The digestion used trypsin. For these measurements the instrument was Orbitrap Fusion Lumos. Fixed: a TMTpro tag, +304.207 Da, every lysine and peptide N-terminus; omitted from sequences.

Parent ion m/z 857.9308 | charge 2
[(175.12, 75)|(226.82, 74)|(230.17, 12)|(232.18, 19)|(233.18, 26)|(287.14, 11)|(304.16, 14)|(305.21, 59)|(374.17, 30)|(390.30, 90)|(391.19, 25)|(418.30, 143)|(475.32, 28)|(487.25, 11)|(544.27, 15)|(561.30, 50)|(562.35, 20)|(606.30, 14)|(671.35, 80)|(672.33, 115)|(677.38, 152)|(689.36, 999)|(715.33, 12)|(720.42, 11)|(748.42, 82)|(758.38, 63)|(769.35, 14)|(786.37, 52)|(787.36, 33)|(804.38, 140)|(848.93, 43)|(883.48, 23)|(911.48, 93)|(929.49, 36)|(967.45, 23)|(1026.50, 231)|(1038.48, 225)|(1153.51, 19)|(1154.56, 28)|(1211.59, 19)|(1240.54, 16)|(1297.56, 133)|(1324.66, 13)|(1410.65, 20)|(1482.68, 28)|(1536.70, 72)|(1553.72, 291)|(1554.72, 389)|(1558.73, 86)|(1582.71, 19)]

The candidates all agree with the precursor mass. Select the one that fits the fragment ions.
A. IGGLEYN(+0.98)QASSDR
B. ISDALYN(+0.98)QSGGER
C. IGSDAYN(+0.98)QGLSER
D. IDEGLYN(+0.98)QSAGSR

Choose C, IGSDAYN(+0.98)QGLSER. Ion types: b and y; matched: 5 for A, 4 for B, 21 for C and 3 for D.

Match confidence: confident, 99%
Labelled peaks: 175.12 = y1, 304.16 = y2, 391.19 = y3, 561.30 = y5, 689.36 = y6, 804.38 = y7, 967.45 = y8, 1038.48 = y9, 1153.51 = y10, 1240.54 = y11, 1297.56 = y12, 418.30 = b1, 475.32 = b2, 562.35 = b3, 677.38 = b4, 748.42 = b5, 911.48 = b6, 1026.50 = b7, 1154.56 = b8, 1211.59 = b9, 1324.66 = b10, 287.14 = y2-NH3, 374.17 = y3-NH3, 487.25 = y4-NH3, 544.27 = y5-NH3, 671.35 = y6-H2O, 672.33 = y6-NH3, 786.37 = y7-H2O, 787.36 = y7-NH3, 390.30 = a1, 720.42 = a5, 883.48 = a6, 848.93 = prec-H2O^2, 305.21 = tag ion